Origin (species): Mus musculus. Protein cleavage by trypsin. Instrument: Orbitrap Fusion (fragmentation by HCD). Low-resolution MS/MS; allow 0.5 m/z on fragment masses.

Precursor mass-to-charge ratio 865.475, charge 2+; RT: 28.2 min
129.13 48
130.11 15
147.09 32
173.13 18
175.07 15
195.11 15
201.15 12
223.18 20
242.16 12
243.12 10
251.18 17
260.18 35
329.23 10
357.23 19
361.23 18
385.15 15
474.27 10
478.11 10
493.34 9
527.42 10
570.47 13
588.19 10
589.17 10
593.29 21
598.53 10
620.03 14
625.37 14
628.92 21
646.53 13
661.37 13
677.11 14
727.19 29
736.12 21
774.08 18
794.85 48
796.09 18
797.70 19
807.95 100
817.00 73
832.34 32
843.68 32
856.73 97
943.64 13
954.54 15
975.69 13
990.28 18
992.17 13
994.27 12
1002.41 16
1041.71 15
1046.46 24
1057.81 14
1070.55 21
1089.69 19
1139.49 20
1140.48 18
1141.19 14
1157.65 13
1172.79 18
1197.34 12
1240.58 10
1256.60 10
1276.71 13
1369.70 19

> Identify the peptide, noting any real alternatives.
TVLQDERQSQALTLK (fairly confident, 85%) / QMLLKNQSAKNMVPK (doubtful, 10%)
More than one sequence is compatible with the scan.

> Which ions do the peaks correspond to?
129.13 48 y1-H2O
130.11 15 n/a
147.09 32 y1
173.13 18 a2
175.07 15 n/a
195.11 15 n/a
201.15 12 b2
223.18 20 n/a
242.16 12 y2-H2O
243.12 10 n/a
251.18 17 n/a
260.18 35 y2
329.23 10 n/a
357.23 19 n/a
361.23 18 y3
385.15 15 n/a
474.27 10 y4
478.11 10 n/a
493.34 9 n/a
527.42 10 y5-H2O
570.47 13 n/a
588.19 10 n/a
589.17 10 n/a
593.29 21 n/a
598.53 10 n/a
620.03 14 n/a
625.37 14 n/a
628.92 21 n/a
646.53 13 n/a
661.37 13 n/a
677.11 14 n/a
727.19 29 n/a
736.12 21 b13²⁺
774.08 18 n/a
794.85 48 n/a
796.09 18 n/a
797.70 19 n/a
807.95 100 n/a
817.00 73 n/a
832.34 32 n/a
843.68 32 n/a
856.73 97 parent-H2O²⁺
943.64 13 n/a
954.54 15 n/a
975.69 13 n/a
990.28 18 n/a
992.17 13 n/a
994.27 12 n/a
1002.41 16 n/a
1041.71 15 n/a
1046.46 24 n/a
1057.81 14 n/a
1070.55 21 n/a
1089.69 19 n/a
1139.49 20 n/a
1140.48 18 n/a
1141.19 14 n/a
1157.65 13 n/a
1172.79 18 n/a
1197.34 12 n/a
1240.58 10 n/a
1256.60 10 b11
1276.71 13 n/a
1369.70 19 b12

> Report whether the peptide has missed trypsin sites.
No cut occurred after R7, so the count is 1.

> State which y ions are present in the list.
y1, y2, y3 and y4.

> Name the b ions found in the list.
b2, b11, b12 and b13.

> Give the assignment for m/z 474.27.
Peak m/z 474.27 -> y4: the last 4 residues (LTLK), charge 1+.